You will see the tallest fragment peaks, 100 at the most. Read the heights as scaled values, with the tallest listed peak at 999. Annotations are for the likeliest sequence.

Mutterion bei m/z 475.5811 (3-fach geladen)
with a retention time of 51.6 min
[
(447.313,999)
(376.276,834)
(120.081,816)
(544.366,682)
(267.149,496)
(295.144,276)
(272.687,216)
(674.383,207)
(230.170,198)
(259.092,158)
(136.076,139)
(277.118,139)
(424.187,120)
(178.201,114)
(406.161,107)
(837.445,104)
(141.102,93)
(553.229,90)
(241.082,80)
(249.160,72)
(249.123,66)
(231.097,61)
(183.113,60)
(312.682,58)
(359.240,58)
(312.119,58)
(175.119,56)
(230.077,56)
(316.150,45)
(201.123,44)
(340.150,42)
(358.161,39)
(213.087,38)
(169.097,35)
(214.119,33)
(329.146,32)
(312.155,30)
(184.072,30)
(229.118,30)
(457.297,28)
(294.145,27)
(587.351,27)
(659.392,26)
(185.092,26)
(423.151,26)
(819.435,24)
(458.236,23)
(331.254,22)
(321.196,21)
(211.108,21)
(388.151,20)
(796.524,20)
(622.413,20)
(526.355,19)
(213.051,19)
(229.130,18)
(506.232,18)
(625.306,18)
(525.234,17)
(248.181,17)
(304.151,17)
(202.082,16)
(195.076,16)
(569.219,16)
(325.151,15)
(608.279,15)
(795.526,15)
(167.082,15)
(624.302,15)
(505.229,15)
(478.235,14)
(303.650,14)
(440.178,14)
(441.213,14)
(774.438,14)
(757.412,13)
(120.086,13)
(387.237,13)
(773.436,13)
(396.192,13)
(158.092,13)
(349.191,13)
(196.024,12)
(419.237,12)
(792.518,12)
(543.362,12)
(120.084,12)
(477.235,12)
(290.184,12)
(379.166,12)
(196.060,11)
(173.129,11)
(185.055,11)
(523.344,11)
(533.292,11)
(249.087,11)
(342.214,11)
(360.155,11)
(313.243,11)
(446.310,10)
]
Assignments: 447.31 y2 | 376.28 y1 | 120.08 imm F | 544.37 y3 | 267.15 a2 | 295.14 b2 | 272.69 y3++ | 230.17 whole tag | 259.09 int. EE | 277.12 int. FE | 424.19 b3 | 406.16 int. FEE | 141.10 int. PA-CO | 553.23 b4 | 241.08 int. EE-H2O | 249.12 int. FE-CO | 231.10 int. EE-CO | 230.08 int. ND | 201.12 int. EV-CO | 340.15 int. EEV-H2O | 358.16 int. EEV | 213.09 int. DP | 169.10 int. PA | 214.12 int. VN | 329.15 int. VND | 229.12 int. EV | 659.39 y4 | 185.09 int. DP-CO | 321.20 y4-H2O++ | 211.11 int. EV-H2O | 388.15 int. FEE-H2O | 526.36 y3-H2O | 525.23 a4 | 202.08 int. ND-CO | 505.23 int. FEEV | 773.44 y5 | 396.19 a3
Candidates, best first:
#1 FFEEVNDPAK[TMT6plex] (prob. 0.99)
Chemical formula: C63[13C]4H98N13[15N]O20; Calculated mass: 1423.7186 Da; Precursor mass error: +2.0 ppm; Explained intensity: 77%; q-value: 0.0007; Taxon: Mus musculus; Measured neutral mass: 1423.721 Da; Order not shown by the fragments: none

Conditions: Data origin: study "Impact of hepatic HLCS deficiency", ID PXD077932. The biological source of the sample is Mus musculus. Conditions of this sample: run type: fraction series; material: liver; genotype: Hlcs floxed; time: 24 h fasted; tmt mix: eGFP-injected control and iCre-injected Hlcs liver knockout; fraction: 21. Digestion of the proteins employed trypsin. Instrument: Orbitrap Fusion Lumos (fragmentation by HCD).